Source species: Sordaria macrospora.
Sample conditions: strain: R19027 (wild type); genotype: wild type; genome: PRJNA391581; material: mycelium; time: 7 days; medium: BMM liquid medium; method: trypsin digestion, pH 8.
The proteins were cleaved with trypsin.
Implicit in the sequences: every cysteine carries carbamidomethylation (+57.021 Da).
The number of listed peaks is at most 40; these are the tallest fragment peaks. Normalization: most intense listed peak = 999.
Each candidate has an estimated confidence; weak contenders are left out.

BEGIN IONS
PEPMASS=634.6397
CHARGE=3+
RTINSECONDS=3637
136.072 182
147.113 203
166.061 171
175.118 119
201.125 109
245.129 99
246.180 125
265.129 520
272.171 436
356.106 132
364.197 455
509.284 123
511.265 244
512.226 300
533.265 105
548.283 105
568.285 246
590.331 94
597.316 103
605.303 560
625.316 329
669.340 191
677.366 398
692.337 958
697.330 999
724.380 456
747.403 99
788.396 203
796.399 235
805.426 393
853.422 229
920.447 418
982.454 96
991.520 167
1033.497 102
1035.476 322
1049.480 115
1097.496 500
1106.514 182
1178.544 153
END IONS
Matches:
#1 HIM[Oxidation]NLVEEDLSGFEPR, confident
Monoisotopic mass: 1900.8989 Da; Error: -0.9 ppm; Matched intensity: 52%; Protein match: Zn(2)-C6 fungal-type domain-containing protein (SMACR_06013, A0A8S8ZGN9); Location: 759-774; Neutral mass: 1900.897 Da; Residues whose order the peaks leave open: H1-N4, F13-E14
Fragment ions:
- 692.34: y(6)
- 605.30: y(5)
- 1097.50: b(9)
- 724.38: b(6)
- 272.17: y(2)
- 920.45: y(8)
- 805.43: y(7)
- 625.32: b(5)
- 512.23: b(4)
- 853.42: b(7)
- 788.40: y(7)-NH3
- 1178.54: y(10)
- 175.12: y(1)
- 1049.48: y(9)
- 201.13: LS internal
- 548.28: y(4)
- 597.32: a(5)
- 1033.50: b(9)-CH4SO
- 982.45: b(8)